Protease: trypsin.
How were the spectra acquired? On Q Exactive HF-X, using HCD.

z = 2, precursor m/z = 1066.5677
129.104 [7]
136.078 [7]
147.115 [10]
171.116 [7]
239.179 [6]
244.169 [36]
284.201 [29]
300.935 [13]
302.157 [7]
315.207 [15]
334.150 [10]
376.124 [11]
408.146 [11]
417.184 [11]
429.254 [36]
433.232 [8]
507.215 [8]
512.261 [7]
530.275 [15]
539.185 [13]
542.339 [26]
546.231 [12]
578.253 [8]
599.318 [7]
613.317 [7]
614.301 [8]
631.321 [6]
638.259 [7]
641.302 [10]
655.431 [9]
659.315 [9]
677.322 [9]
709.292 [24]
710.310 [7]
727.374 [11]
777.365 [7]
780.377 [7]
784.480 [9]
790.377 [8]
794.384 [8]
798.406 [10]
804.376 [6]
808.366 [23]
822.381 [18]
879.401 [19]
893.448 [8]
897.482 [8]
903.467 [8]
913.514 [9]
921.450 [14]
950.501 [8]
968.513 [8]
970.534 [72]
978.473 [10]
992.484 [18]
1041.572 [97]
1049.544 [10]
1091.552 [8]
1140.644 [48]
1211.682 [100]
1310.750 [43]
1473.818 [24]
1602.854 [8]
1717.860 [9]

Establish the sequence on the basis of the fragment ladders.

A neutral mass of 2131.121 Da follows from the precursor at m/z 1066.5677 with charge 2+.

y ions read from the C-terminal end; the starting point is water plus a proton (19.018):
y1 147.115: +128.097 = K
y2 244.169: +97.054 = P
y3 315.207: +71.038 = A
y4 429.254: +114.047 = N
y5 542.339: +113.085 = L/I
y? 913.514: +371.175 = a stretch of undetermined residues
y? 970.534: +57.020 = G
y? 1041.572: +71.038 = A
y? 1140.644: +99.072 = V
y? 1211.682: +71.038 = A
y? 1310.750: +99.068 = V
y? 1473.818: +163.068 = Y
y? 1602.854: +129.036 = E
The gap from the last y ion to the whole peptide (MH+) is 529.27, which corresponds to a stretch of undetermined residues

b series, N-terminal residue first, counted from a proton (1.007):
b2 171.116: +170.109 = possibly A + V, or G + L/I (order not shown)
b3 284.201: +113.085 = L/I
b5 530.275: +246.074 = possibly D + M (order not shown)
b6 659.315: +129.040 = E
b7 822.381: +163.066 = Y
b8 921.450: +99.069 = V
b9 992.484: +71.034 = A
b10 1091.552: +99.068 = V

So far the sequence reads {170.109}L{246.074}EYVAVAG{371.175}LNAPK, with masses in place of the unread parts. Mass does not tell L from I, so L stands for either.

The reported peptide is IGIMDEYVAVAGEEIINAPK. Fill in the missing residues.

170.109 = IG (calculated 170.106)
246.074 = MD (calculated 246.067)
371.175 = EEI (calculated 371.169)
Its calculated mass is 2131.087 Da, and the precursor gives 2131.121.

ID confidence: confident
Peak assignments: 129.10 is y1-H2O+ | 136.08 is imm(Y) | 147.12 is y1+ | 171.12 is b2+ | 244.17 is y2+ | 284.20 is b3+ | 302.16 is int GIM | 315.21 is y3+ | 376.12 is int MDE | 408.15 is int DEY | 417.18 is int GIMD | 429.25 is y4+ | 507.22 is int DEYV | 512.26 is b5-H2O+ | 530.28 is b5+ | 539.19 is int MDEY | 542.34 is y5+ | 631.32 is a6+ | 641.30 is b6-H2O+ | 659.32 is b6+ | 794.38 is a7+ | 804.38 is b7-H2O+ | 822.38 is b7+ | 913.51 is y8+ | 921.45 is b8+ | 970.53 is y9+ | 992.48 is b9+ | 1041.57 is y10+ | 1091.55 is b10+ | 1140.64 is y11+ | 1211.68 is y12+ | 1310.75 is y13+ | 1473.82 is y14+ | 1602.85 is y15+